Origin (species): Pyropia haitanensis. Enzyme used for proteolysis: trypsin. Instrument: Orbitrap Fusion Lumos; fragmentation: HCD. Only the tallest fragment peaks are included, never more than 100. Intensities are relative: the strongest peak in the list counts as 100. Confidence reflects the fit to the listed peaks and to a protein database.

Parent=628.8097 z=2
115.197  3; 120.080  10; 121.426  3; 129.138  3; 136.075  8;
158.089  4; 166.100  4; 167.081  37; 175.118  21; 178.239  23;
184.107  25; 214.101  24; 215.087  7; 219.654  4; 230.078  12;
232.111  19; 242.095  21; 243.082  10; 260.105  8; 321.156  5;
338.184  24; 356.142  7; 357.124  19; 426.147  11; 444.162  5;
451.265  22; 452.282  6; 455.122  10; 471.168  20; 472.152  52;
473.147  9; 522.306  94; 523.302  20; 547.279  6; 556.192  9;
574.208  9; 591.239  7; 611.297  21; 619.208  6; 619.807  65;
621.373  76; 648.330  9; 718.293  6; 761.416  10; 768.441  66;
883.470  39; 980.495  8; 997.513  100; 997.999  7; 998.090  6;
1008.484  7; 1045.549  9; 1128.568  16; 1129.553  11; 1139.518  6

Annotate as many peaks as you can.
y1 at 175.118, y2 at 338.184, y3 at 451.265, y4 at 522.306, y5 at 621.373, y6 at 768.441, y7 at 883.470, y8 at 997.513, b2 at 260.105, y2-NH3 at 321.156, y8-NH3 at 980.495, b2-H2O at 242.095, b2-NH3 at 243.082, b3-H2O at 356.142, b3-NH3 at 357.124, b4-H2O at 471.168, b4-NH3 at 472.152, b6-NH3 at 718.293, a2 at 232.111, parent-H2O 2+ at 619.807, int(ND) at 230.078, imm(F) at 120.080, imm(Y) at 136.075

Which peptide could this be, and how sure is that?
{"QMNDFVALYR": "very high"}

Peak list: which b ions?
b2.